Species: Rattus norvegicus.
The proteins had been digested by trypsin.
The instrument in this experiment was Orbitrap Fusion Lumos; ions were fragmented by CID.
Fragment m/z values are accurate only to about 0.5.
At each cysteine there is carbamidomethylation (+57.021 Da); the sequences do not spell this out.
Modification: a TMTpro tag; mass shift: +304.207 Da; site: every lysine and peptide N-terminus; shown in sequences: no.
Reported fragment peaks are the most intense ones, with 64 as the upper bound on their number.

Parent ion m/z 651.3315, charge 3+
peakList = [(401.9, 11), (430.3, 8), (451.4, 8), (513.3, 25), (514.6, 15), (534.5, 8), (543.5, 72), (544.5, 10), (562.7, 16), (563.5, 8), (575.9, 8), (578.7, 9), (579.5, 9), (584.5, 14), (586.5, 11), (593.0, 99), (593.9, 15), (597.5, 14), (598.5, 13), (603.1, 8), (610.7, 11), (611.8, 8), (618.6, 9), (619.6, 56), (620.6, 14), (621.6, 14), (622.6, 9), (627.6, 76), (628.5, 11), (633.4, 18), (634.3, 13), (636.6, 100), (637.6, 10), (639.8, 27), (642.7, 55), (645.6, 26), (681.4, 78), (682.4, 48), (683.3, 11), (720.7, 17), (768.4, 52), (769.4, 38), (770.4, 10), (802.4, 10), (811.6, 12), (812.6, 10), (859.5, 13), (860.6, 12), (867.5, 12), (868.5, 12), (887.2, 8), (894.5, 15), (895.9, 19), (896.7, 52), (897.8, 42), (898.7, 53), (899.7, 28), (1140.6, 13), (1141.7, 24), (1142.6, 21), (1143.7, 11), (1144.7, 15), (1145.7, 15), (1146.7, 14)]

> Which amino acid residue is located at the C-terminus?
Residue: arginine (R).

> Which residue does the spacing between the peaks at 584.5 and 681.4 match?
The difference is 96.9, which corresponds to proline (P), residue mass 97.1.

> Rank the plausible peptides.
SHGSEGPEVSPAPSPGR (0.99)

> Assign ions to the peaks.
636.6 b(10)++
593.0 b(9)++
681.4 y(7)
543.5 b(8)++
768.4 y(8)
645.6 p-H2O+++
513.3 y(5)
720.7 b(12)++
584.5 y(6)
859.5 b(6)
867.5 y(9)
401.9 b(5)++
586.5 b(3)
802.4 b(5)
430.3 b(6)++
575.9 y(12)++

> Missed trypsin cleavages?
None were missed.

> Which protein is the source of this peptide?
GPRIN family member 3 (Gprin3, A0ABK0LZG4), residues 611 to 627.

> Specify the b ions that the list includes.
b3, b5, b6, b8, b9, b10 and b12.

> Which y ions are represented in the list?
y5, y6, y7, y8, y9 and y12.